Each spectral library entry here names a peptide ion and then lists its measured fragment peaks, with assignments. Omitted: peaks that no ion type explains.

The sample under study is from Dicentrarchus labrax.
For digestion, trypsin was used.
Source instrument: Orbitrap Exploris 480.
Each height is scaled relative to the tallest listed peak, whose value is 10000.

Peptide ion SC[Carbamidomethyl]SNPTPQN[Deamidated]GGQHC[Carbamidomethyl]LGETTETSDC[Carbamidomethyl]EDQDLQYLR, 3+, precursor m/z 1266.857
171.113, 1792 [int(LG)]
175.119, 4155 [y1]
199.108, 1470 [int(PT)]
202.082, 922 [int(SN)]
220.075, 1686 [a2]
226.118, 1150 [int(PQ)]
244.093, 2177 [int(QN[Deamidated])]
248.070, 10000 [b2]
288.203, 1764 [y2]
317.091, 980 [b3-H2O]
335.102, 1616 [b3]
341.146, 978 [int(PQN[Deamidated])]
421.151, 842 [a4]
431.134, 4329 [b4-H2O]
449.144, 4006 [b4]
451.266, 3841 [y3]
539.246, 1059 [int(PTPQN[Deamidated])]
579.324, 2584 [y4]
629.236, 1608 [b6-H2O]
630.222, 2285 [b6-NH3]
647.246, 3146 [b6]
692.410, 4487 [y5]
807.439, 1936 [y6]
872.354, 940 [b8]
935.495, 4335 [y7]
1050.518, 3140 [y8]
1285.546, 940 [y21^2]
1339.591, 3768 [y10]
1398.091, 839 [y24-NH3^2]
1406.602, 3556 [y24^2]
1464.112, 3255 [y25^2]
1541.657, 3420 [y12]
1567.651, 1528 [y27-H2O^2]
1568.159, 3233 [y27-NH3^2]
1576.659, 7897 [y27^2]
1642.709, 3268 [y13]
1675.708, 2745 [y29^2]
1771.743, 1036 [y14]
1872.777, 1016 [y15]
1973.837, 1026 [y16]
Probability correct: 98%

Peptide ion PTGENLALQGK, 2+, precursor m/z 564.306
129.102, 2966 [y1-H2O]
130.086, 1052 [y1-NH3]
147.113, 1754 [y1]
159.076, 737 [int(TG)]
171.113, 10000 [a2]
181.097, 873 [b2-H2O]
186.123, 1044 [y2-H2O]
199.108, 5640 [b2]
204.134, 6182 [y2]
228.135, 488 [a3]
238.119, 1279 [b3-H2O]
242.150, 599 [int(LQ)]
256.129, 818 [b3]
288.118, 523 [int(TGE)]
299.171, 858 [int(NLA)]
301.116, 603 [int(GEN)]
314.182, 1832 [y3-H2O]
315.166, 2732 [y3-NH3]
332.193, 3831 [y3]
357.178, 812 [a4]
385.170, 1805 [b4]
402.160, 430 [int(TGEN)]
445.277, 3789 [y4]
482.187, 988 [b5-NH3]
516.315, 4558 [y5]
555.307, 459 [precursor-H2O^2]
555.798, 569 [precursor-NH3^2]
584.304, 876 [a6]
595.272, 581 [b6-NH3]
612.294, 1351 [b6]
629.399, 1813 [y6]
655.339, 614 [a7]
665.325, 422 [b7-H2O]
666.311, 1106 [b7-NH3]
683.335, 2053 [b7]
743.441, 3008 [y7]
779.396, 552 [b8-NH3]
796.419, 850 [b8]
872.484, 1198 [y8]
912.481, 788 [y9-NH3]
929.505, 9712 [y9]
1012.541, 1042 [y10-H2O]
1013.533, 1077 [y10-NH3]
1030.553, 9731 [y10]
Probability correct: 99%

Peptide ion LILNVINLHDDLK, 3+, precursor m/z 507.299
129.102, 1661 [y1-H2O]
130.086, 693 [y1-NH3]
147.113, 1646 [y1]
186.124, 1979 [int(NV-CO)]
199.181, 10000 [a2]
200.140, 598 [int(LN-CO)]
214.118, 992 [int(NV)]
227.175, 2915 [b2]
228.134, 5371 [int(LN)]
260.197, 2620 [y2]
327.203, 2314 [int(LNV)]
341.218, 390 [int(ILN)]
368.120, 385 [int(HDD)]
375.226, 455 [y3]
427.724, 276 [y7^2]
440.284, 257 [int(ILNV)]
481.208, 404 [int(LHDD)]
484.264, 779 [y8^2]
490.251, 734 [y4]
533.798, 699 [y9^2]
590.822, 596 [y10^2]
627.310, 1566 [y5]
638.852, 347 [y11-NH3^2]
647.362, 508 [y11^2]
647.862, 703 [y11^2 iso1]
740.391, 914 [y6]
837.415, 476 [y7-NH3]
854.438, 3230 [y7]
949.508, 277 [y8-H2O]
950.503, 294 [y8-NH3]
967.522, 3289 [y8]
1066.593, 1328 [y9]
1180.625, 514 [y10]
Probability correct: 99%

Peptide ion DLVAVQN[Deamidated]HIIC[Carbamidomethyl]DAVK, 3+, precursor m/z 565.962
129.102, 3254 [y1-H2O]
130.086, 1188 [y1-NH3]
133.043, 465 [imm. C(cam)]
143.118, 2464 [int(VA-CO)]
147.113, 2564 [y1]
171.113, 2709 [int(VA)]
200.139, 523 [int(VQ-CO)]
201.123, 10000 [a2]
225.098, 475 [int(N[Deamidated]H-CO)]
228.135, 841 [int(VQ)]
229.118, 4682 [b2]
246.182, 433 [y2]
253.093, 596 [int(N[Deamidated]H)]
270.182, 476 [int(VAV)]
317.218, 868 [y3]
328.187, 676 [b3]
478.258, 551 [y8^2]
535.775, 774 [y9^2]
590.788, 1259 [y10-H2O^2]
591.290, 1691 [y10-NH3^2]
592.282, 1254 [y5]
599.797, 659 [y10^2]
649.337, 985 [y11^2]
676.337, 700 [y12-NH3^2]
684.854, 1664 [y12^2]
705.360, 1416 [y6]
734.384, 500 [y13^2]
818.441, 1229 [y7]
955.505, 952 [y8]
1070.532, 2094 [y9]
1181.568, 484 [y10-NH3]
Probability correct: 98%